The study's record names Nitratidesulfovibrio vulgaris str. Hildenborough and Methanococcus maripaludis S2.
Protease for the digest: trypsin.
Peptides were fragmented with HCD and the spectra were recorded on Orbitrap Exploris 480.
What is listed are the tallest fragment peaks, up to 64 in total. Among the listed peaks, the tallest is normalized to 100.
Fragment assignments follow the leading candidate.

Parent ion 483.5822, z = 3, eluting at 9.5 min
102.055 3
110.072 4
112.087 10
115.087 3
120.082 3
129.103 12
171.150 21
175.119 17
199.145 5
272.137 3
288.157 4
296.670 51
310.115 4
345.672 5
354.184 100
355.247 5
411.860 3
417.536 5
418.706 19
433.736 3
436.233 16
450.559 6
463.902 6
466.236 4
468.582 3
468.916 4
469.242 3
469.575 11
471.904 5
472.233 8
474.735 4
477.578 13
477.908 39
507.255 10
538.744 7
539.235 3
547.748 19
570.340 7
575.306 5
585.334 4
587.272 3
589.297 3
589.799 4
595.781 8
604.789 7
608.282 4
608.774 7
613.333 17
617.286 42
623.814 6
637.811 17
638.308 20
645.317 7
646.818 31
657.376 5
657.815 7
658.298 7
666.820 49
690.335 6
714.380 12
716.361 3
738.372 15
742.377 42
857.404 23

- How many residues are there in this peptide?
  Its length is 11 residues.

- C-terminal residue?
  R, arginine.

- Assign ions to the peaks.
  * 354.18 = y5++
* 296.67 = y4++
* 666.82 = y10-NH3++
* 742.38 = b6
* 617.29 = y9-NH3++
* 477.91 = parent-NH3+++
* 857.40 = b7
* 171.15 = a2
* 638.31 = b10++ isotope
* 547.75 = y8++
* 418.71 = y6++
* 175.12 = y1
* 613.33 = b5
* 637.81 = b10++
* 436.23 = y3
* 477.58 = parent-H2O+++
* 714.38 = a6
* 112.09 = R-NH3 immonium
* 507.26 = b8++
* 538.74 = y8-H2O++
* 690.34 = y5-NH3
* 450.56 = y10+++
* 199.15 = b2
* 417.54 = y9+++
* 345.67 = y5-NH3++
* 575.31 = y4-NH3
* 355.25 = b3
* 288.16 = y4-NH3++
* 585.33 = a5
* 539.24 = y8-NH3++
* 120.08 = F immonium
* 102.06 = E immonium
* 272.14 = y2-NH3

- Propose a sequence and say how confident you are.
  VVREEEDRFNR
Probability correct: 0.99